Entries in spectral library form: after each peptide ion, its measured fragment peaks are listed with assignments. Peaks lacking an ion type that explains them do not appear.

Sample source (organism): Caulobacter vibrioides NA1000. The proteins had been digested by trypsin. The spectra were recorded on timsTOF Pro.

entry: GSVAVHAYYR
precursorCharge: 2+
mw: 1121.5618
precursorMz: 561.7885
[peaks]
[709.3424, 1.000] <y5>,[572.2849, 0.638] <y4>,[315.1657, 0.347] <b4>,[808.4183, 0.238] <y6>,
[879.4415, 0.215] <y7>,[404.7086, 0.135] <y6^2>,[258.1429, 0.091] <int SVA>,[440.2236, 0.091] <y7^2>,
[553.2838, 0.085] <prec-17^2>,[978.5179, 0.062] <y8>,[414.2341, 0.059] <b5>
END
Probability correct: 99%

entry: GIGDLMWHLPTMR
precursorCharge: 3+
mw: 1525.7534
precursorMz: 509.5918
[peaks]
[754.4017, 1.000] <y6>,[617.3485, 0.552] <y5>,[1184.6107, 0.427] <y9>,[940.4818, 0.317] <y7>,
[678.8310, 0.291] <y11^2>,[377.7087, 0.248] <y6^2>,[286.1385, 0.164] <int IGD>,[504.2632, 0.128] <y4>,
[670.3252, 0.084] <y11-17^2>,[343.1652, 0.075] <b4>,[324.1452, 0.061] <int WH>
END
Probability correct: 99%

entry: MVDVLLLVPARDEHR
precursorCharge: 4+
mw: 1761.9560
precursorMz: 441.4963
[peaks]
[880.4380, 1.000] <y7>,[490.2579, 0.480] <y8^2>,[346.1434, 0.435] <b3>,[558.3013, 0.255] <b5>,
[432.2130, 0.229] <y7-17^2>,[546.8028, 0.225] <y9^2>,[603.3350, 0.222] <y10^2>,[706.3269, 0.190] <int PARDEH>,
[863.4128, 0.190] <y7-17>,[556.2377, 0.183] <y4>,[445.2115, 0.180] <b4>,[481.7447, 0.180] <y8-17^2>,
[312.1805, 0.150] <y2>
END
Probability correct: 99%

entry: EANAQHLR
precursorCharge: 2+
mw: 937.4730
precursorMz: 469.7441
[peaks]
[738.4018, 1.000] <y6>,[425.2600, 0.893] <y3>,[624.3561, 0.890] <y5>,[553.3196, 0.848] <y4>,
[297.1222, 0.312] <b3-18>,[288.2041, 0.302] <y2>,[536.2917, 0.290] <y4-17>,[535.3088, 0.194] <y4-18>,
[809.4356, 0.178] <y7>,[792.4121, 0.176] <y7-17>,[721.3723, 0.171] <y6-17>,[368.1597, 0.160] <b4-18>,
[314.1453, 0.113] <int NAQ>,[607.3370, 0.110] <y5-17>,[312.6787, 0.108] <y5^2>,[361.1963, 0.101] <y6-17^2>,
[633.2799, 0.087] <b6-18>,[408.2308, 0.079] <y3-17>,[451.2060, 0.069] <int NAQH>,[405.2267, 0.065] <y7^2>
END
Probability correct: 99%